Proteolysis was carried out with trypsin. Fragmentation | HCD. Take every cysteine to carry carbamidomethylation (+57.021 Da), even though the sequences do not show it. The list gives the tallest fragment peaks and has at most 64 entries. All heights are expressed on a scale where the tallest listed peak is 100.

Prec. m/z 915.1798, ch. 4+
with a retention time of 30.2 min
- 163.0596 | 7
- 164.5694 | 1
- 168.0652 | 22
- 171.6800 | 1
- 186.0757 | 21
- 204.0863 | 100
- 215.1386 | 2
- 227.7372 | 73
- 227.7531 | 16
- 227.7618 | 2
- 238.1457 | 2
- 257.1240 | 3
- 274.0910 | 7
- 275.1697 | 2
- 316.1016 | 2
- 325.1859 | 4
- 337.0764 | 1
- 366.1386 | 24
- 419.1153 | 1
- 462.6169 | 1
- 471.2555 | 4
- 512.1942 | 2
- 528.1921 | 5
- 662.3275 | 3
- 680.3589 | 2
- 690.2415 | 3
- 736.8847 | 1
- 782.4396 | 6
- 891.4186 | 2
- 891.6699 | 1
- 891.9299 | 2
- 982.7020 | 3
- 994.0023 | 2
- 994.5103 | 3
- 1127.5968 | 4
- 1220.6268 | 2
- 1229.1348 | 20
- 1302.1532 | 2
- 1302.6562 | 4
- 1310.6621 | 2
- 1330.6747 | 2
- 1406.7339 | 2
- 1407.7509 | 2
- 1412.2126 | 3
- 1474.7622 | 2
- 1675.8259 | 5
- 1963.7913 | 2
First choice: ITQQPLTPASQVN[+1403.5073]LTCQVQK - high, 90%
Formula: C150H253N31O71S
Monoisotopic mass: 3656.6860 Da
Mass error: +1.1 ppm
Precursor neutral mass: 3656.690 Da
Residues whose order the peaks leave open: I1-T2, P5-T7, P8-T15, C16-V18, Q19-K20
Peak identities:
- 163.0596 | 7 "?"
- 164.5694 | 1 "?"
- 168.0652 | 22 "ox HexNAc-2H2O"
- 171.6800 | 1 "?"
- 186.0757 | 21 "ox HexNAc-H2O"
- 204.0863 | 100 "ox HexNAc"
- 215.1386 | 2 "b2"
- 227.7372 | 73 "?"
- 227.7531 | 16 "?"
- 227.7618 | 2 "?"
- 238.1457 | 2 "?"
- 257.1240 | 3 "internal QQ"
- 274.0910 | 7 "?"
- 275.1697 | 2 "y2"
- 316.1016 | 2 "?"
- 325.1859 | 4 "b3-18"
- 337.0764 | 1 "?"
- 366.1386 | 24 "ox HexHexNAc"
- 419.1153 | 1 "?"
- 462.6169 | 1 "?"
- 471.2555 | 4 "b4"
- 512.1942 | 2 "ox HexHexNAcFuc"
- 528.1921 | 5 "ox Hex2HexNAc"
- 662.3275 | 3 "y5"
- 680.3589 | 2 "?"
- 690.2415 | 3 "?"
- 736.8847 | 1 "y13^2"
- 782.4396 | 6 "b7"
- 891.4186 | 2 "?"
- 891.6699 | 1 "?"
- 891.9299 | 2 "?"
- 982.7020 | 3 "?"
- 994.0023 | 2 "?"
- 994.5103 | 3 "?"
- 1127.5968 | 4 "Y0^2"
- 1220.6268 | 2 "?"
- 1229.1348 | 20 "Y1^2"
- 1302.1532 | 2 "Y1+Fuc^2"
- 1302.6562 | 4 "Y1+Fuc^2 M+1"
- 1310.6621 | 2 "?"
- 1330.6747 | 2 "Y2^2"
- 1406.7339 | 2 "?"
- 1407.7509 | 2 "?"
- 1412.2126 | 3 "?"
- 1474.7622 | 2 "?"
- 1675.8259 | 5 "?"
- 1963.7913 | 2 "?"